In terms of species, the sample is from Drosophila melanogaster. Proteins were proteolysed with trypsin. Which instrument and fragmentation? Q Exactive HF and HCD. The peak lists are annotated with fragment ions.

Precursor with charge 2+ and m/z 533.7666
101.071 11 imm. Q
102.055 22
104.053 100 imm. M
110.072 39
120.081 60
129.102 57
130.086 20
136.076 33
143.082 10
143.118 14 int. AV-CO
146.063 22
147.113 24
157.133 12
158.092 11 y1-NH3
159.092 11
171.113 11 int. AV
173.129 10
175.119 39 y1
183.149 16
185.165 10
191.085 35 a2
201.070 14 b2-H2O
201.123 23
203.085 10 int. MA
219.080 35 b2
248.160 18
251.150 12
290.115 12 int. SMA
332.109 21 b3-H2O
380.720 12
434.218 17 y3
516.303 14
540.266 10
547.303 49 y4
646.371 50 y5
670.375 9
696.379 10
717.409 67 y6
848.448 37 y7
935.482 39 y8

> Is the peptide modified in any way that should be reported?
Nope.

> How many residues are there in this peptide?
The peptide has 9 residues.

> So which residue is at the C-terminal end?
R (arginine).

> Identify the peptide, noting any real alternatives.
* MSMAVLQMR (99%)

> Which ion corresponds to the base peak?
The peak at m/z 104.053 is assigned to imm. M, which represents the immonium ion of methionine.

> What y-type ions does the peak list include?
y1, y3, y4, y5, y6, y7 and y8.